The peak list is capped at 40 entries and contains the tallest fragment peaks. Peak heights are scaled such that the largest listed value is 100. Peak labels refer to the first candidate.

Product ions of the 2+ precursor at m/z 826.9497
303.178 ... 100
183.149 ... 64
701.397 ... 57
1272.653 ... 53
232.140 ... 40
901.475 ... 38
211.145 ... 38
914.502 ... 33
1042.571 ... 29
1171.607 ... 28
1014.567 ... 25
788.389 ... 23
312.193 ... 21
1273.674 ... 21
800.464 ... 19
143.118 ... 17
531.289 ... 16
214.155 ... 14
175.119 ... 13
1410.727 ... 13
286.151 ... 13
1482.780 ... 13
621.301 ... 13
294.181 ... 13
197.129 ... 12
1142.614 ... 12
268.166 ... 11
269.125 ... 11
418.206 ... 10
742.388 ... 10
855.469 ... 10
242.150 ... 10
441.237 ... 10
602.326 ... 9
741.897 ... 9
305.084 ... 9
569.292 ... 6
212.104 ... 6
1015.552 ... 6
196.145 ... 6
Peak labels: 175.119 (y(1)) | 303.178 (y(2)) | 418.206 (y(3)) | 531.289 (y(4)) | 701.397 (y(6)) | 800.464 (y(7)) | 914.502 (y(8)) | 1042.571 (y(9)) | 1171.607 (y(10)) | 1272.653 (y(11)) | 1482.780 (y(13)) | 741.897 (y(13)(2+)) | 268.166 (b(3)) | 286.151 (y(2)-17) | 143.118 (a(2)) | 183.149 (int(IP-28)) | 211.145 (int(IP)) | 294.181 (int(PLT-18)) | 312.193 (int(PLT)) | 441.237 (int(PLTE)) | 569.292 (int(PLTEQ))
Ranking: {"GIPLTEQNVGLLDQR": "very likely, 90%"}
Mods: none
Elemental formula: C71H121N21O24
Precursor error: -2.7 ppm
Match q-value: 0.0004
Protein: Carboxylic ester hydrolase (SMACR_04696, A0A8S8ZTG2)
Location: 246-260
Organism: Sordaria macrospora
Observed mass: 1651.885 Da
Order not shown by the fragments: G1-I2, G10-L11

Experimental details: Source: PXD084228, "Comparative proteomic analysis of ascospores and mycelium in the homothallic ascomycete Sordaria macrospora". Sample from Sordaria macrospora. Conditions of this sample: genotype: wild type; medium: SWG medium. The digesting enzyme was trypsin. Peptides were fragmented with HCD and the spectra were recorded on Q Exactive HF.